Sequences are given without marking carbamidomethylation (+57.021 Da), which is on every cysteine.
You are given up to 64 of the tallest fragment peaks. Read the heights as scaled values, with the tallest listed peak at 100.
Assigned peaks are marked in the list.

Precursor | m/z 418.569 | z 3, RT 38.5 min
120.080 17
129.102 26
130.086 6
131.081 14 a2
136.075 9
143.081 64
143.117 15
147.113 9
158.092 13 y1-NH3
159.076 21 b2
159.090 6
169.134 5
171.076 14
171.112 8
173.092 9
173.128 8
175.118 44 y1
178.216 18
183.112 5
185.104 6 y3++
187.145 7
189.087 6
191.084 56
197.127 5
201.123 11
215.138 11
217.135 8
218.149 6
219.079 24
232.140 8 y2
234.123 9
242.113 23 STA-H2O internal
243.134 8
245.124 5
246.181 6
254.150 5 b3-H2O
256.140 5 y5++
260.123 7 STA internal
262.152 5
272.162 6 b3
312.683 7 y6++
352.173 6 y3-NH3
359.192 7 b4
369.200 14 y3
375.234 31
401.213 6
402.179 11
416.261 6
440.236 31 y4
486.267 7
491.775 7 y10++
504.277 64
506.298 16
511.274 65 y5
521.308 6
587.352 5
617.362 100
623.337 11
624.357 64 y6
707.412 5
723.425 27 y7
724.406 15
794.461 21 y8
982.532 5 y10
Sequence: TGLSTAVLAAHGR
P(correct): 0.99
PTMs: none; Theoretical neutral mass: 1252.6888 Da; Explained intensity: 38%; Bond coverage: 11 of 12; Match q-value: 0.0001; Species: Homo sapiens; Observed mass: 1252.685 Da

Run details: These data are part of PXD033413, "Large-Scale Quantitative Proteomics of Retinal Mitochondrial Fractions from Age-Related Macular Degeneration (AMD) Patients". The sample comes from Homo sapiens. Recorded for this sample: material: retinal pigment epithelium, organelle-enriched fraction; clinical group: early AMD (Minnesota Grading System stage 2). Enzymatic digestion was performed using trypsin. Spectra were acquired on Orbitrap Fusion Lumos.